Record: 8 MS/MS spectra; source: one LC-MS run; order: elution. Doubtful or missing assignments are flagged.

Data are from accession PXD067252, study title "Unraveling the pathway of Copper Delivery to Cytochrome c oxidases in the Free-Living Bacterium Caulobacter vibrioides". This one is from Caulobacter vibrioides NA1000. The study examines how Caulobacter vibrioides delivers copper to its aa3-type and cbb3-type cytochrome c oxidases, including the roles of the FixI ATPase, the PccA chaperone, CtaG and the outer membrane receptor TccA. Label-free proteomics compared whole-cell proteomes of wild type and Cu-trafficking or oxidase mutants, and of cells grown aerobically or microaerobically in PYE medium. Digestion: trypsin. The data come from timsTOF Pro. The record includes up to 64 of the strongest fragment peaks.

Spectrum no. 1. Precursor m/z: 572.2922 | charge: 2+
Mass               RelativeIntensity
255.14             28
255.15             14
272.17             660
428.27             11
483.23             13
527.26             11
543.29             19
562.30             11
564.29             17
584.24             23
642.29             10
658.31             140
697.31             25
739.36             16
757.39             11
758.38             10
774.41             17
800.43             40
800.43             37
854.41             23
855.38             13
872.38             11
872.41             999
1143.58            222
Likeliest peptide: SAIRDDVDPR
Est. probability: 0.85
Other candidates: SARIDDVDPR - 0.10
These differ by one swap of neighbours.
Ion assignments (first sequence): 872.41 -> b8, 272.17 -> y2, 1143.58 -> parent, 658.31 -> b6, 255.14 -> y2-NH3, 854.41 -> b8-H2O, 543.29 -> b5, 855.38 -> b8-NH3, 428.27 -> b4, 757.39 -> b7

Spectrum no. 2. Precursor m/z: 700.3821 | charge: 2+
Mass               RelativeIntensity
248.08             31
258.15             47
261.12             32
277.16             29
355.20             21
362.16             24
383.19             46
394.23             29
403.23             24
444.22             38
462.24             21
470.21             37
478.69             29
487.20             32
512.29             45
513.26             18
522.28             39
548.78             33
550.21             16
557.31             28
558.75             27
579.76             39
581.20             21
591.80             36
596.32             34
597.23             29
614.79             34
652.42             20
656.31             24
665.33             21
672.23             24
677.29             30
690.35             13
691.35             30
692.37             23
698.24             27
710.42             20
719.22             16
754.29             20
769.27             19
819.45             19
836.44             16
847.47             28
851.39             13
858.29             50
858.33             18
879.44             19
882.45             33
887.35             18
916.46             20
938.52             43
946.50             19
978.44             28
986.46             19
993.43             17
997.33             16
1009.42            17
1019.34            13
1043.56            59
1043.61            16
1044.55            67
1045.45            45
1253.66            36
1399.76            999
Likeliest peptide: VKEPQKVEWEK
Est. probability: 0.90
Other candidates: none
Ion assignments: 1399.76 -> parent, 1043.56 -> y8, 258.15 -> y2-H2O, 938.52 -> b8, 522.28 -> y8²⁺, 444.22 -> y3-H2O, 1253.66 -> b10, 462.24 -> y3, 710.42 -> b6, 946.50 -> y7, 690.35 -> y5

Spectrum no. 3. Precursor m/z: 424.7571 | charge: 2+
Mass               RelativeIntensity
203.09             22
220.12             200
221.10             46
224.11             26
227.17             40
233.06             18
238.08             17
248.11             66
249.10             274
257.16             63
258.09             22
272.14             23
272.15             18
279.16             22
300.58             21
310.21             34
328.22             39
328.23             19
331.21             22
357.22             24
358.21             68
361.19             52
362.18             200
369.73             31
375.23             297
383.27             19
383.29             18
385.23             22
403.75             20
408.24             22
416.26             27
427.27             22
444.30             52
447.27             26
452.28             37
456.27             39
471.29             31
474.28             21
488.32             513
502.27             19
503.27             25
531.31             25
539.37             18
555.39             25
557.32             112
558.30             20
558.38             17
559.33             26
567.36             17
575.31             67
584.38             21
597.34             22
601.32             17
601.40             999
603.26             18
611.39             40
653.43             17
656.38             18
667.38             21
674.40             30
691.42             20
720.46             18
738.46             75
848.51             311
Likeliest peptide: RFGITVR
Est. probability: 0.75
Other candidates: none
Ion assignments: 488.32 -> y4, 848.51 -> parent, 375.23 -> y3, 557.32 -> b5-H2O, 358.21 -> y3-NH3, 257.16 -> y2-NH3, 361.19 -> b3, 456.27 -> b4-H2O, 471.29 -> y4-NH3, 674.40 -> b6, 357.22 -> y3-H2O, 279.16 -> b5-H2O²⁺, 474.28 -> b4, 558.30 -> b5-NH3, 656.38 -> b6-H2O

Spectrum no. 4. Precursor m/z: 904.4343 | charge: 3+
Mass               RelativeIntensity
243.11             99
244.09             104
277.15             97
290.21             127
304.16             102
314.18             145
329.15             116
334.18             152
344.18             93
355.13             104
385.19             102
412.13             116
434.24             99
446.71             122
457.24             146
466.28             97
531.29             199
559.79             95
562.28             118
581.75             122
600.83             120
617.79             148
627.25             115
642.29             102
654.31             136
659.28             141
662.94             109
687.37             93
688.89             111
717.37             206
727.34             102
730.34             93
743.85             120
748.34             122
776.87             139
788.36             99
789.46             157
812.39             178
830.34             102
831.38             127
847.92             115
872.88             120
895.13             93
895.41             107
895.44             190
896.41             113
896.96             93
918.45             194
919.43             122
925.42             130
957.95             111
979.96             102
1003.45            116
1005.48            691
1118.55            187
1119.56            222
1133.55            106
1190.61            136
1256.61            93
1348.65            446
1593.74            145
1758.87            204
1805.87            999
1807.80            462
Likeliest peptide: LYANGNMGAQLTGGSSAISNSWDQLR
Est. probability: 0.90
Other candidates: none
Ion assignments: 1005.48 -> y8, 1348.65 -> b14, 1119.56 -> y9 iso1, 717.37 -> y5, 531.29 -> y4, 918.45 -> y7, 1118.55 -> y9, 812.39 -> y24³⁺, 1593.74 -> b17, 1003.45 -> b10-NH3, 1133.55 -> b11, 277.15 -> b2, 559.79 -> y9²⁺, 730.34 -> y14-H2O²⁺

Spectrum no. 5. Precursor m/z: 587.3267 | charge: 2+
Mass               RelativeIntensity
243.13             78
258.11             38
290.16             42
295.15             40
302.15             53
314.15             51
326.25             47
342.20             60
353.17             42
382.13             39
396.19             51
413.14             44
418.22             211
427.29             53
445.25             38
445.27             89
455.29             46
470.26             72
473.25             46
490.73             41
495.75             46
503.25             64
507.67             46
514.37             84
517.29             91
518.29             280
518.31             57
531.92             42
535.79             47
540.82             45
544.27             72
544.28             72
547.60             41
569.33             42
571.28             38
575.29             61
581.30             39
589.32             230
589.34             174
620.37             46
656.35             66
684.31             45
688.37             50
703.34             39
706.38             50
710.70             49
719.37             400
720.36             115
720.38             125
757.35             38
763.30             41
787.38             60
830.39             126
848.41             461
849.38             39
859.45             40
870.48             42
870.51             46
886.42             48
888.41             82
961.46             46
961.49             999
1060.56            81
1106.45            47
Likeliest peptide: IVLEMAVGWR
Est. probability: 0.99
Other candidates: none
Ion assignments: 961.49 -> y8, 848.41 -> y7, 719.37 -> y6, 418.22 -> y3, 830.39 -> y7-H2O, 517.29 -> y4, 1060.56 -> y9, 243.13 -> internal LE, 342.20 -> internal VLE, 302.15 -> internal MAV, 427.29 -> a4, 473.25 -> internal VLEM, 455.29 -> b4

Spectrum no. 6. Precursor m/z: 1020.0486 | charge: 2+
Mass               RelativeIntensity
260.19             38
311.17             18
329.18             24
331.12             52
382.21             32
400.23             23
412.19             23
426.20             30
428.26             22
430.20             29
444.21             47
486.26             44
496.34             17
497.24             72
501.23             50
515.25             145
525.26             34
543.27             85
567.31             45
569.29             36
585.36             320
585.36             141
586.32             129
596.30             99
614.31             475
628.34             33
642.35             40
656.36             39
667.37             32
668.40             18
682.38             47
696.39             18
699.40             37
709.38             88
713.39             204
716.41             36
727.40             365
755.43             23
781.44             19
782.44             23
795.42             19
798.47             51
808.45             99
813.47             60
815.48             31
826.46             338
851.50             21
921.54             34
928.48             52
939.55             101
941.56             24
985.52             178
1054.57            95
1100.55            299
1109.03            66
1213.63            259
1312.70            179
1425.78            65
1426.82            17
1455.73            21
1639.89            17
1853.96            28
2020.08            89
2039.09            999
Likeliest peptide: ALGSADVLVLDGDVEPEVLK
Est. probability: 0.99
Other candidates: none
Ion assignments: 2039.09 -> parent, 614.31 -> b7, 727.40 -> b8, 826.46 -> b9, 1100.55 -> y10, 1213.63 -> y11, 713.39 -> y13²⁺, 1312.70 -> y12, 985.52 -> y9, 515.25 -> b6, 585.36 -> y5, 586.32 -> a7, 939.55 -> b10, 596.30 -> b7-H2O, 808.45 -> b9-H2O, 1054.57 -> b11, 709.38 -> b8-H2O, 497.24 -> b6-H2O, 1425.78 -> y13, 813.47 -> y7, 331.12 -> internal GSAD, 928.48 -> y8, 798.47 -> a9, 260.19 -> y2, 699.40 -> a8, 921.54 -> b10-H2O, 382.21 -> b5-H2O, 329.18 -> b4, 400.23 -> b5, 311.17 -> b4-H2O, 696.39 -> y6-H2O, 1639.89 -> y15

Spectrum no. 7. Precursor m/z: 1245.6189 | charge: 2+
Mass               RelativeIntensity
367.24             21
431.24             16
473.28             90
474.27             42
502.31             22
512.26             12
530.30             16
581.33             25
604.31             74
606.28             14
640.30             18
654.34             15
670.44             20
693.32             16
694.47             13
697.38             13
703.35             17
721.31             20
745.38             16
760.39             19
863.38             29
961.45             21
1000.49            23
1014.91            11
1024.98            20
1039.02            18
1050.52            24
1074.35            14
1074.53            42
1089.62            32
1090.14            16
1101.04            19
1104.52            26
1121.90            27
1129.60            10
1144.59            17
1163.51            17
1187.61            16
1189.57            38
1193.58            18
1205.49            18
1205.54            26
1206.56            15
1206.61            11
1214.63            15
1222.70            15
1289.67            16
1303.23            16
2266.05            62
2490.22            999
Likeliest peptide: ILGM(ox)VDGC(cam)VLLVDAEEGVMPQTK
Est. probability: 0.90
Other candidates: none
Ion assignments: 2490.22 -> parent, 473.28 -> y4, 604.31 -> y5, 1074.53 -> b10, 1000.49 -> y9-H2O, 502.31 -> a5, 367.24 -> b4-CH4SO, 961.45 -> b9, 431.24 -> b4, 530.30 -> b5, 1187.61 -> b11

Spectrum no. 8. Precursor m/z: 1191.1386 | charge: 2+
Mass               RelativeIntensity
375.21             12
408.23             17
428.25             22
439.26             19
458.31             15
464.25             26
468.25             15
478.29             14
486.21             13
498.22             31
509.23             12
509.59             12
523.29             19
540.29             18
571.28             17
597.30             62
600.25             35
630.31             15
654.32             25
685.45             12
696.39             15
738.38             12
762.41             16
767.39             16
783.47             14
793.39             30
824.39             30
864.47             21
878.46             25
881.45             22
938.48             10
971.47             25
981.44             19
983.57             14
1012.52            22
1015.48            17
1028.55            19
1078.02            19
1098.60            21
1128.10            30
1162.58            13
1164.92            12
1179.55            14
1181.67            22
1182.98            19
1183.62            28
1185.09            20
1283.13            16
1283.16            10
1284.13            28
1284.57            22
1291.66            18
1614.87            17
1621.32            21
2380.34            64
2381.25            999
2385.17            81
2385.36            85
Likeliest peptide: GEPLAEGLGGPWVQAAYLNALVR
Est. probability: 0.90
Other candidates: none
Ion assignments: 597.30 -> b6, 654.32 -> b7, 881.45 -> b10, 1614.87 -> y15, 458.31 -> y4, 468.25 -> b5, 685.45 -> y6